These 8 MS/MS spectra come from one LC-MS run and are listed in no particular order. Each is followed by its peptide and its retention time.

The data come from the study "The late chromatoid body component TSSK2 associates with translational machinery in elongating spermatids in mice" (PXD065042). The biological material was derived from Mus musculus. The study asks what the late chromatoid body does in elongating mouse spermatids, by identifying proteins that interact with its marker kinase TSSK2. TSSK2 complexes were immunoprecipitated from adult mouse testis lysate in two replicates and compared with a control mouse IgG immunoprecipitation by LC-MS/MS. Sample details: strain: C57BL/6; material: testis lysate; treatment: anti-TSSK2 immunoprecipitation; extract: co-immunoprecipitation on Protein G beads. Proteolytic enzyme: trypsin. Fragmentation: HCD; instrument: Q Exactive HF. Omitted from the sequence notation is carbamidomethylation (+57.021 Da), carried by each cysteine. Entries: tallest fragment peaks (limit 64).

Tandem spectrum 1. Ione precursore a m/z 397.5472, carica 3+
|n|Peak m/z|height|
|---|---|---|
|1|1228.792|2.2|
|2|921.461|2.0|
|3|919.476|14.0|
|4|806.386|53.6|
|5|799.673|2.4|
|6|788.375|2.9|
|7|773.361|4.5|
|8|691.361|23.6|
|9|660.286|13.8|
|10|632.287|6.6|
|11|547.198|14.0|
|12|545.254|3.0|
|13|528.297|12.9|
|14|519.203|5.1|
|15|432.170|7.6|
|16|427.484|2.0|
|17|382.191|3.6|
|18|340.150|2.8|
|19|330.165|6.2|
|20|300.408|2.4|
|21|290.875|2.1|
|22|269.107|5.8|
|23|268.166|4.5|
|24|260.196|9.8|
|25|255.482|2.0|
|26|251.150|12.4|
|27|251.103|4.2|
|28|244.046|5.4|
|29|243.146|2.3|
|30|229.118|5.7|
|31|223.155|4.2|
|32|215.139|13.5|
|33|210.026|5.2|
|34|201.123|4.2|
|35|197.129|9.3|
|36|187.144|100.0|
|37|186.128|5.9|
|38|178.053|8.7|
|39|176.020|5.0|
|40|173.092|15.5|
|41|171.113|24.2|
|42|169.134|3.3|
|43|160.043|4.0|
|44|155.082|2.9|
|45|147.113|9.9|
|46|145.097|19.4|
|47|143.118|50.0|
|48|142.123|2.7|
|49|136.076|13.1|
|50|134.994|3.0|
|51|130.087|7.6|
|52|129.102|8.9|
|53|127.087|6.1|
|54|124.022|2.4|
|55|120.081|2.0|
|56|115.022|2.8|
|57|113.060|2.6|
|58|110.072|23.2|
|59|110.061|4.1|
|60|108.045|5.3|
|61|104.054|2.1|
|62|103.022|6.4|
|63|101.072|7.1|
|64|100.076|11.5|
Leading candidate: VATLDYMHLK
Probability: 99%
Peak labels: 104.054 (Imm-M), 110.072 (Imm-H), 129.102 (y1-H2O), 130.087 (y1-NH3), 136.076 (Imm-Y), 143.118 (a2), 147.113 (y1), 171.113 (b2), 260.196 (y2), 330.165 (int. TLD), 382.191 (int. MHL), 432.170 (int. YMH), 528.297 (y4), 545.254 (int. YMHL), 547.198 (int. DYMH), 691.361 (y5), 788.375 (y6-H2O), 806.386 (y6), 919.476 (y7)
Elution time: 21.3 minutes

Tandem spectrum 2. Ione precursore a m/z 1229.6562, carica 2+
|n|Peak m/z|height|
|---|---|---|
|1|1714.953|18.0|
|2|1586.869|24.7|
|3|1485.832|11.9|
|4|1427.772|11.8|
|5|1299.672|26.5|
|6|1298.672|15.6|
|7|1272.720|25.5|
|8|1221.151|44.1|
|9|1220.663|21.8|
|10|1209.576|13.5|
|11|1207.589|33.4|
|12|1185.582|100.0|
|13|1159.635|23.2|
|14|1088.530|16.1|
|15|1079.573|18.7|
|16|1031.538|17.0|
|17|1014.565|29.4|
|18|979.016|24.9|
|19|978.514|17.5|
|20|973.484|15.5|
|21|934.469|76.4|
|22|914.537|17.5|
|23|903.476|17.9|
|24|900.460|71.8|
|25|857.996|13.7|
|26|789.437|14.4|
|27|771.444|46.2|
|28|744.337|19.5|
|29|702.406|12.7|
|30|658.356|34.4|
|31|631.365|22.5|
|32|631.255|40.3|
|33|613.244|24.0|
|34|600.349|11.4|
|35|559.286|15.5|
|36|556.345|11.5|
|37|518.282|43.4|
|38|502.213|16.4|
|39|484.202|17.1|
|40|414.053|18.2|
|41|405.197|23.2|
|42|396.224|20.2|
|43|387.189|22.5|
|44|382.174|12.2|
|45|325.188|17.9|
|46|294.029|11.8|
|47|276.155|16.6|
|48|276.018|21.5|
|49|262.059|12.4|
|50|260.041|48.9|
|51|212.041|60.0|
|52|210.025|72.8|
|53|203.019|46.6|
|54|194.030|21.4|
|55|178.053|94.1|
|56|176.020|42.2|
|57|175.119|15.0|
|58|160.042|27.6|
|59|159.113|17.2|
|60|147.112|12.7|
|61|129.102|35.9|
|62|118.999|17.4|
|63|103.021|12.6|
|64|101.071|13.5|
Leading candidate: SVEDAEIKTNVLKQNSALLEEK
Probability: 99%
Peak labels: 101.071 (Imm-Q), 129.102 (y1-H2O), 147.112 (y1), 159.113 (a2), 276.155 (y2), 387.189 (y3-H2O), 405.197 (y3), 484.202 (b5-H2O), 502.213 (b5), 518.282 (y4), 613.244 (b6-H2O), 631.255 (b6), 631.365 (y5), 702.406 (y6), 744.337 (b7), 789.437 (y7), 857.996 (y15^2+), 903.476 (y8), 914.537 (y16^2+), 973.484 (b9), 1014.565 (y18^2+), 1031.538 (y9), 1159.635 (y10), 1220.663 (precursor-H2O^2+), 1221.151 (precursor-NH3^2+), 1272.720 (y11), 1299.672 (b12), 1427.772 (b13), 1485.832 (y13), 1586.869 (y14), 1714.953 (y15)
Elution time: 22.8 minutes

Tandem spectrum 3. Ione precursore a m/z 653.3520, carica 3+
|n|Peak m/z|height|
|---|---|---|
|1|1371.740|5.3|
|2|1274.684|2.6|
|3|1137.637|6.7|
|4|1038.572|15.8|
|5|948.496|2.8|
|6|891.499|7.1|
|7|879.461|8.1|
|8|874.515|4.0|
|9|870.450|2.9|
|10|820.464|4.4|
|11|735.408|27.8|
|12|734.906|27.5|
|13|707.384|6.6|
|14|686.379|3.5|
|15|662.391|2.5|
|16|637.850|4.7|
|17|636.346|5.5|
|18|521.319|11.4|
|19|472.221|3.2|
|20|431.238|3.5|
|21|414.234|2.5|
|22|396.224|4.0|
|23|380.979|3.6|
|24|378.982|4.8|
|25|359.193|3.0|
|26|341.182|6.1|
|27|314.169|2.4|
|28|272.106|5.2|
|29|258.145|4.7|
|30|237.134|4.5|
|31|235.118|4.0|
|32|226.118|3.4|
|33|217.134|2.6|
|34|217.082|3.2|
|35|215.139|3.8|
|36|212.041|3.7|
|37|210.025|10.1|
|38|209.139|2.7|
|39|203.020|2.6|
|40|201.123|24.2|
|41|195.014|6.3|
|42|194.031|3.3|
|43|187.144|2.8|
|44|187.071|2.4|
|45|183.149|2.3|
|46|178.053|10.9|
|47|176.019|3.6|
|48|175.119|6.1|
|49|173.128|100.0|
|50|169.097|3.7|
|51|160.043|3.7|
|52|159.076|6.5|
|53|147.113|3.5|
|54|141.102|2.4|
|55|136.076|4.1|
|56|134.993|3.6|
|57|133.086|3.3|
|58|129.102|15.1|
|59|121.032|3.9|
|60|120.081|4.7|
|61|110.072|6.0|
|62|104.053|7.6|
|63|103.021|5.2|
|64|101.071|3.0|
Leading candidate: SLGTMPPHVFAIADKAFR
Probability: 99%
Peak labels: 104.053 (Imm-M), 110.072 (Imm-H), 120.081 (Imm-F), 159.076 (int. GT), 173.128 (a2), 175.119 (y1), 187.071 (int. AD), 201.123 (b2), 209.139 (int. HV-CO), 235.118 (int. PH), 237.134 (int. HV), 258.145 (b3), 341.182 (b4-H2O), 359.193 (b4), 431.238 (int. PPHV), 472.221 (b5-H2O), 521.319 (y4), 636.346 (y5), 637.850 (y11^2+), 686.379 (y12^2+), 707.384 (y6), 734.906 (y13^2+), 735.408 (y13^2+ M+1), 820.464 (y7), 870.450 (y16-H2O^2+), 879.461 (y16^2+), 891.499 (y8), 1038.572 (y9), 1137.637 (y10), 1274.684 (y11), 1371.740 (y12)
Elution time: 28.4 minutes

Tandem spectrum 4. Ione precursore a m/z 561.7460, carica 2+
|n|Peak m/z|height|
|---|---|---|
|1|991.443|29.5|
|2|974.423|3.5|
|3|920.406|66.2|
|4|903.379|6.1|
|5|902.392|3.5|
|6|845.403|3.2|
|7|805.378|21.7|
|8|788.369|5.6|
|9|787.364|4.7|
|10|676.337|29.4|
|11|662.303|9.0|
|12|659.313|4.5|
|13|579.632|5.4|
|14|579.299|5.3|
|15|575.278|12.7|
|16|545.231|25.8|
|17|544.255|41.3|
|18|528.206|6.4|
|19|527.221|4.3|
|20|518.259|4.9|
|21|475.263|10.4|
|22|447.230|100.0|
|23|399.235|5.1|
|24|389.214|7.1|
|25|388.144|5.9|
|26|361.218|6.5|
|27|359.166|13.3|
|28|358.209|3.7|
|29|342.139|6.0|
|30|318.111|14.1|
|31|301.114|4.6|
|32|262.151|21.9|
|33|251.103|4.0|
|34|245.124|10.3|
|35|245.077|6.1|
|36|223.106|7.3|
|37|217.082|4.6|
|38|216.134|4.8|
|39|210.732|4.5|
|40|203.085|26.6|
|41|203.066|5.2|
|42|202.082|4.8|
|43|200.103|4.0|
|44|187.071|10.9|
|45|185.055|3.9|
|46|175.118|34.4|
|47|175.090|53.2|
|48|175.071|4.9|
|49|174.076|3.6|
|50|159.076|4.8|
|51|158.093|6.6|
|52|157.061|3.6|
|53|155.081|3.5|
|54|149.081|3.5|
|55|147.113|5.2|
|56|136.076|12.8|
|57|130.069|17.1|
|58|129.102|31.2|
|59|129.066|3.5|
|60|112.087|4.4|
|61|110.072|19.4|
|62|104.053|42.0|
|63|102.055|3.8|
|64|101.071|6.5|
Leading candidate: MADENSNVSR
Probability: 99%
Peak labels: 102.055 (Imm-E), 104.053 (Imm-M), 112.087 (Imm-R-NH3), 158.093 (y1-NH3), 159.076 (int. AD-CO), 175.090 (a2), 175.118 (y1), 187.071 (int. AD), 202.082 (int. NS), 203.085 (b2), 217.082 (int. DE-CO), 245.077 (int. DE), 245.124 (y2-NH3), 262.151 (y2), 318.111 (b3), 361.218 (y3), 475.263 (y4), 659.313 (y6-NH3), 676.337 (y6), 787.364 (y7-H2O), 805.378 (y7), 902.392 (y8-H2O), 903.379 (y8-NH3), 920.406 (y8), 974.423 (y9-NH3), 991.443 (y9)
Elution time: 6.4 minutes

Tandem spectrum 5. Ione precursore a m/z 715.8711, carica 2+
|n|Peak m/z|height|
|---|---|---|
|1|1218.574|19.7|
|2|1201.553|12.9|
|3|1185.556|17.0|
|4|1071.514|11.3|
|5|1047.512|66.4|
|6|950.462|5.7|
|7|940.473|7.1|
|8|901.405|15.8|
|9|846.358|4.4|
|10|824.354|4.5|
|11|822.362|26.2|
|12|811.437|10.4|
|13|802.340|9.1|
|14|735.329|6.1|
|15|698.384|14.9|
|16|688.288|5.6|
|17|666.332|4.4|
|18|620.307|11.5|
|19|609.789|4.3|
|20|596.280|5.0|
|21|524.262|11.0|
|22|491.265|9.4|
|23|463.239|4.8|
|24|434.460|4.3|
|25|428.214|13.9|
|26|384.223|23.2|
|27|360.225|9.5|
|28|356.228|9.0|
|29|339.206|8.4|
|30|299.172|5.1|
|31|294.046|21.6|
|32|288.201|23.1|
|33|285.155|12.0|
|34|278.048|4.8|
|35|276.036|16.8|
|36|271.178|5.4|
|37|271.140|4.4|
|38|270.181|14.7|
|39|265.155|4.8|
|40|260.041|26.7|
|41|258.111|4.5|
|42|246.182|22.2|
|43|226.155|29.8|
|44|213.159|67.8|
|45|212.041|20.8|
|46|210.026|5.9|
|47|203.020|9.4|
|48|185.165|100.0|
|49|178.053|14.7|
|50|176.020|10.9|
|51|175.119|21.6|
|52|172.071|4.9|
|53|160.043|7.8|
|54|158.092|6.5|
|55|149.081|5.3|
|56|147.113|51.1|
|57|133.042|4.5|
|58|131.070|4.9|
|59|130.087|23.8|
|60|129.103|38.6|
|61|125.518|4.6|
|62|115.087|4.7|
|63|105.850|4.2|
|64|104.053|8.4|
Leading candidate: VLGNPKSDEMNVK
Probability: 99%
Peak labels: 104.053 (Imm-M), 129.103 (y1-H2O), 130.087 (y1-NH3), 147.113 (y1), 172.071 (int. GN), 185.165 (a2), 213.159 (b2), 226.155 (int. PK), 246.182 (y2), 270.181 (b3), 285.155 (int. LGN), 356.228 (a4), 360.225 (y3), 384.223 (b4), 428.214 (int. PKSD), 491.265 (y4), 524.262 (y9^2+), 609.789 (y11^2+), 620.307 (y5), 666.332 (y12^2+), 735.329 (y6), 811.437 (b8), 822.362 (y7), 940.473 (b9), 950.462 (y8), 1047.512 (y9), 1071.514 (b10), 1185.556 (b11), 1201.553 (y11-NH3), 1218.574 (y11)
Elution time: 11.9 minutes

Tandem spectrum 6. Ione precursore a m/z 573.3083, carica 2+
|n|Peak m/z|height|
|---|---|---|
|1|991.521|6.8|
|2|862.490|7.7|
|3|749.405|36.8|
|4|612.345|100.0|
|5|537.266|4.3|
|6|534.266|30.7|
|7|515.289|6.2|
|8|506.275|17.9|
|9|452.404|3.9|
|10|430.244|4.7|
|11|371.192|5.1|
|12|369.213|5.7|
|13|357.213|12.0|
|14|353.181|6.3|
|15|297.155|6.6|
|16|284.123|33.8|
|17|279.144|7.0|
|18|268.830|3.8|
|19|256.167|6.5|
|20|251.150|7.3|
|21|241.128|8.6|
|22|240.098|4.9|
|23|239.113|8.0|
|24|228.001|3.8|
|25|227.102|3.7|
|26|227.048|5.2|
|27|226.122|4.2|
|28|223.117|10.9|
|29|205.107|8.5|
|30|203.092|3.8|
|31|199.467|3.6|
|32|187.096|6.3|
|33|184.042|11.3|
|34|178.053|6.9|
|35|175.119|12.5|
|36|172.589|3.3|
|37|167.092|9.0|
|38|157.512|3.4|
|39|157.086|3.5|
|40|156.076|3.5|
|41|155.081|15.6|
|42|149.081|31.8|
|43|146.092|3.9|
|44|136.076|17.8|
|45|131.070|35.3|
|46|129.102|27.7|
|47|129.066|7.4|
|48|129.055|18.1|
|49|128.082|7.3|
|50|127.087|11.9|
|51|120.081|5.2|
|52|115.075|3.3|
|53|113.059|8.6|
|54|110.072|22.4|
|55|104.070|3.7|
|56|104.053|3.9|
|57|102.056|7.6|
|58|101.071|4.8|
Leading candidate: GPELHPSVGPR
Probability: 99%
Peak labels: 102.056 (Imm-E), 110.072 (Imm-H), 127.087 (a2), 155.081 (b2), 175.119 (y1), 227.102 (int. PE), 251.150 (int. LH), 284.123 (b3), 515.289 (y5), 534.266 (b5), 612.345 (y6), 749.405 (y7), 862.490 (y8), 991.521 (y9)
Elution time: 11.5 minutes

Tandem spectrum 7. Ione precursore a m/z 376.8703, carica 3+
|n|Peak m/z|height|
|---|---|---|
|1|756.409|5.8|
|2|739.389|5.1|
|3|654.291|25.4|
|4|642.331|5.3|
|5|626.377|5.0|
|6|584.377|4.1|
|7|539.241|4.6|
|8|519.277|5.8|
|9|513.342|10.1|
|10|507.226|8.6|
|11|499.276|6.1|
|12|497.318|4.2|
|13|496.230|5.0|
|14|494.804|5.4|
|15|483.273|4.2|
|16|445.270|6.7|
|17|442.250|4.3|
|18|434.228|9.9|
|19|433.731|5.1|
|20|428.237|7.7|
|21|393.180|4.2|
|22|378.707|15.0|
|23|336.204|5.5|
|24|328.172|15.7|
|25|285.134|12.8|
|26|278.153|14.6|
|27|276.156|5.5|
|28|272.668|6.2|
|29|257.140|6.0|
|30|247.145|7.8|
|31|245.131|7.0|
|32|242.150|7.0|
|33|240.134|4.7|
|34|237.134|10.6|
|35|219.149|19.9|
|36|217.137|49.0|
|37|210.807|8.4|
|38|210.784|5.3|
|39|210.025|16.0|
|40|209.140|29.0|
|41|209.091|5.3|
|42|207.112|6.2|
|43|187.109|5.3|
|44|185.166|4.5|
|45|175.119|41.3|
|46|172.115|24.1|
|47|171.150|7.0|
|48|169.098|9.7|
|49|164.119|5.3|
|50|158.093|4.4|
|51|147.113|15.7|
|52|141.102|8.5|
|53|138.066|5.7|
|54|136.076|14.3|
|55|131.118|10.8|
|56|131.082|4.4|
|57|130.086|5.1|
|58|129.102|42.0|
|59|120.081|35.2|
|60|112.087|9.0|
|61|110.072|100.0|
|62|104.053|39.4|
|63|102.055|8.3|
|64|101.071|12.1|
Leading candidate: MLQPDVNRR
Probability: 99%
Peak labels: 101.071 (Imm-Q), 104.053 (Imm-M), 112.087 (Imm-R-NH3), 158.093 (y1-NH3), 175.119 (y1), 217.137 (a2), 245.131 (b2), 272.668 (y4^2+), 378.707 (y6^2+), 428.237 (y3-NH3), 433.731 (y7-H2O^2+), 434.228 (y7-NH3^2+), 445.270 (y3), 499.276 (y8^2+), 642.331 (y5-NH3), 739.389 (y6-NH3), 756.409 (y6)
Elution time: 10.4 minutes

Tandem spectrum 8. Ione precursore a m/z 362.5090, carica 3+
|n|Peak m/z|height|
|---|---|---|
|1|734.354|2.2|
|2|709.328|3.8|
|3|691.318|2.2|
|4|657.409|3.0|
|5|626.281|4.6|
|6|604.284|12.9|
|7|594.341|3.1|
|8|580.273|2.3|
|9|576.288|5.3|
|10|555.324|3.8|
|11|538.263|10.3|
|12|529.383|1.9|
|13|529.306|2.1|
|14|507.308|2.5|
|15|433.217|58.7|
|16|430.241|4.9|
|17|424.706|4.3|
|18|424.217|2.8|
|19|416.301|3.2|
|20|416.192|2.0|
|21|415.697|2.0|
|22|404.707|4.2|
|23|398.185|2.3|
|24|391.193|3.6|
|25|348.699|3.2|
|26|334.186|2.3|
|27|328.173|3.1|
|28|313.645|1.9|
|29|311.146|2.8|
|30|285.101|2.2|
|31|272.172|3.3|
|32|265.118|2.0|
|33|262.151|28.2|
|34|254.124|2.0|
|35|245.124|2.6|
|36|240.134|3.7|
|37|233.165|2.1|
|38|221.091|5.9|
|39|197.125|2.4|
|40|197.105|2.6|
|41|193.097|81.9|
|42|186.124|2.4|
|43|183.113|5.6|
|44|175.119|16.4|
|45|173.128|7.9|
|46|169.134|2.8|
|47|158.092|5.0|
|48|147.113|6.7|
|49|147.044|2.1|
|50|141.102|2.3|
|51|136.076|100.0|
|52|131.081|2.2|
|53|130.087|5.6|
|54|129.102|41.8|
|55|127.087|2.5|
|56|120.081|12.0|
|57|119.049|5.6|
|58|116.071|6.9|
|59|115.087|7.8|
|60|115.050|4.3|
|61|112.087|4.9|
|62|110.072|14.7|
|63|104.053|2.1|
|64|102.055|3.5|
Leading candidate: GYGGGRFESR
Probability: 99%
Peak labels: 102.055 (Imm-E), 112.087 (Imm-R-NH3), 115.050 (int. GG), 120.081 (Imm-F), 136.076 (Imm-Y), 158.092 (y1-NH3), 175.119 (y1), 193.097 (a2), 221.091 (b2), 245.124 (y2-NH3), 262.151 (y2), 328.173 (int. GGGR), 391.193 (y3), 404.707 (y7^2+), 424.706 (y8-NH3^2+), 433.217 (y8^2+), 538.263 (y4), 734.354 (y6-NH3)
Elution time: 9.1 minutes